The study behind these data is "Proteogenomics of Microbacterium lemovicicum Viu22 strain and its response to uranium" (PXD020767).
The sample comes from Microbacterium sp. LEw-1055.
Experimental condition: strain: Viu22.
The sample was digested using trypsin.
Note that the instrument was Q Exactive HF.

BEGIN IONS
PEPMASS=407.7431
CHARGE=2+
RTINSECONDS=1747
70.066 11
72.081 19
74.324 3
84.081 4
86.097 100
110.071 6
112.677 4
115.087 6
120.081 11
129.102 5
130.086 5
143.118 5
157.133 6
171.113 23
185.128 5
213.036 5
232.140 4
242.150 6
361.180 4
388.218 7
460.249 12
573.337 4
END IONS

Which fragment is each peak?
[(232.140, "y2 +RG"), (361.180, "y3 +E"), (460.249, "y4 +V"), (573.337, "y5 +L"), (171.113, "b2 +LG"), (242.150, "b3 +A"), (143.118, "a2"), (157.133, "int AL-CO"), (185.128, "int AL"), (72.081, "immonium V"), (86.097, "immonium L/I")]

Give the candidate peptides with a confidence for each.
  LGALVERG, probability 99%

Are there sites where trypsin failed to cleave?
1 found, after R7.

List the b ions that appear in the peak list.
b2 and b3.

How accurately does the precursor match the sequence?
From the calculated m/z, 407.7427, an error of +1.0 ppm follows.

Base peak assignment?
Ion immonium L/I is the peak at m/z 86.097: the immonium ion of leucine or isoleucine.